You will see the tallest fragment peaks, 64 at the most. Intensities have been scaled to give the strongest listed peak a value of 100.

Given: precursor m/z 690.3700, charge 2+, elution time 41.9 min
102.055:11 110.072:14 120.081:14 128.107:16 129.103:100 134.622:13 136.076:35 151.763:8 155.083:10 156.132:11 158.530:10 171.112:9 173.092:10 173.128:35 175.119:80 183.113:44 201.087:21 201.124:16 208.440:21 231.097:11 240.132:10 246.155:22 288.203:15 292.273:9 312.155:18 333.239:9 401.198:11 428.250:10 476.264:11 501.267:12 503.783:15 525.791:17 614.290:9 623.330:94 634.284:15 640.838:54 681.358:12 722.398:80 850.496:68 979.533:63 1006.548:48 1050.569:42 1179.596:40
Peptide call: VTEAEKVFMVAR
Posterior probability: 99%
Modified residues: none | Chemical formula: C61H102N16O18S | Monoisotopic mass: 1378.7279 Da | Mass error: -1.8 ppm | Share of listed intensity explained: 68% | Cleavages seen: 10 of 11 | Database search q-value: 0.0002 | Source protein: Mitochondrial potassium channel (CCDC51, Q96ER9) | Precursor neutral mass: 1378.725 Da
Peak identities: imm E 102.055, imm F 120.081, int. VA 171.112, int. EA-CO 173.092, a2 173.128, y1 175.119, b2-H2O 183.113, int. EA 201.087, b2 201.124, int. TE 231.097, y2 246.155, b3-H2O 312.155, b4 401.198, int. AEKV 428.250, y4 476.264, y9^2 525.791, y5 623.330, y11^2 640.838, p-H2O^2 681.358, y6 722.398, y7 850.496, y8 979.533, y9 1050.569, y10 1179.596

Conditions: Organism(s): Homo sapiens. The sample: run type: fraction series; material: kidney cortex biopsy, pooled; fraction: gel slice 15. The protease here was trypsin. The spectra were recorded on Q Exactive HF.